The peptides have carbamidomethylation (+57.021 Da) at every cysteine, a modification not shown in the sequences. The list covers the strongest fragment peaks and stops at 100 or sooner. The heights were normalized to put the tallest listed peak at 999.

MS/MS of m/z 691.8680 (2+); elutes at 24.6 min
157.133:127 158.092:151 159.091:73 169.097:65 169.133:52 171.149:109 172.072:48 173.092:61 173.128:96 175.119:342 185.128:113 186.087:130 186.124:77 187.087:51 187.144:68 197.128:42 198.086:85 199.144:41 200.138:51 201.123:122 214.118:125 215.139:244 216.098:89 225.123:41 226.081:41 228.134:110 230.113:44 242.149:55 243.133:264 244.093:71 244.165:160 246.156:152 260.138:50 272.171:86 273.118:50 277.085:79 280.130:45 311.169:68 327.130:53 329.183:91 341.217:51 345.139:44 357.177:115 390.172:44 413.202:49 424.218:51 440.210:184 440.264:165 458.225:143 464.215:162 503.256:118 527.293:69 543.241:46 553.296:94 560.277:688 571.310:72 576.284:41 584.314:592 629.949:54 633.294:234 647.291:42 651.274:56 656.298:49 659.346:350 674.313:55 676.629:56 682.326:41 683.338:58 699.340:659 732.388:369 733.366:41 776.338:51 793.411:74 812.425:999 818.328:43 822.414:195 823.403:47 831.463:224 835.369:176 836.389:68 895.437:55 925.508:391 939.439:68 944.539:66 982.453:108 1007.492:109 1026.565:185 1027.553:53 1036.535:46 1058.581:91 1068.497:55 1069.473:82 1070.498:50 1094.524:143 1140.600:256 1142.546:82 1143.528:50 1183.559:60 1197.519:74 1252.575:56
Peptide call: LENTLLDGSPAPR
Confidence in the match: secure, 99%
Alternatives: none close
Modifications: none
Explained intensity: 44%
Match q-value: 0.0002
Measured neutral mass: 1381.721 Da
Order not shown by the fragments: L1-E2, P10-A11
Annotated peaks: 158.092 = y1-NH3; 169.097 = int. PA; 175.119 = y1; 198.086 = int. NT-H2O; 215.139 = a2; 216.098 = int. NT; 225.123 = b2-H2O; 226.081 = int. EN-H2O; 243.133 = b2; 244.093 = int. EN; 272.171 = y2; 327.130 = int. ENT-H2O; 329.183 = a3; 345.139 = int. ENT; 357.177 = b3; 440.210 = b4-H2O; 440.264 = y4; 458.225 = b4; 527.293 = y5; 553.296 = b5-H2O; 571.310 = b5; 584.314 = y6; 699.340 = y7; 812.425 = y8; 925.508 = y9; 1026.565 = y10; 1140.600 = y11

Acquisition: In terms of species, the sample is from Nicotiana benthamiana. Experimental condition: material: leaf; treatment: biotin labelling; time: 30 min; extract: streptavidin enrichment of biotinylated proteins. For digestion, trypsin was used. The instrument was Q Exactive, and the fragmentation method was HCD.